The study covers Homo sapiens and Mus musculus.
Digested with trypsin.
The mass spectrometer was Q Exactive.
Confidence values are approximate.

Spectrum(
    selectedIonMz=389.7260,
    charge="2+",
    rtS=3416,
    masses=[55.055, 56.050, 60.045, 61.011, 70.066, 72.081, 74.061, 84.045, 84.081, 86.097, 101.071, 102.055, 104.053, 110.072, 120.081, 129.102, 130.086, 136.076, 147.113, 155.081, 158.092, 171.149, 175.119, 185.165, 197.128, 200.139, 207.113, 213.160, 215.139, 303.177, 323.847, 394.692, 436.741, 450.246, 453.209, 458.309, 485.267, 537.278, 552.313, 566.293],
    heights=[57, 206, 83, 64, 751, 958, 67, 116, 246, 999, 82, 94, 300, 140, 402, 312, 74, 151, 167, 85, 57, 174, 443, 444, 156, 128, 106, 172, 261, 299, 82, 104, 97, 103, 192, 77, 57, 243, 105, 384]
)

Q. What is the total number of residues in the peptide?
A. Number of residues: 7.

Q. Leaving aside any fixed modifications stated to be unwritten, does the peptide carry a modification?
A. No, nothing to report.

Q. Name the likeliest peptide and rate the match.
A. VLGTNFK
Est. probability: 90%

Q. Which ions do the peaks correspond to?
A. 72.081 -> imm V, 74.061 -> imm T, 84.081 -> imm K-NH3, 86.097 -> imm L/I, 120.081 -> imm F, 129.102 -> y1-H2O, 130.086 -> y1-NH3, 147.113 -> y1, 185.165 -> a2, 213.160 -> b2, 485.267 -> b5, 566.293 -> y5

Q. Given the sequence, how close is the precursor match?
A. The expected m/z is 389.7265, making the error -1.3 ppm.

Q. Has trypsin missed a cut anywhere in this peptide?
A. Missed cleavages: none.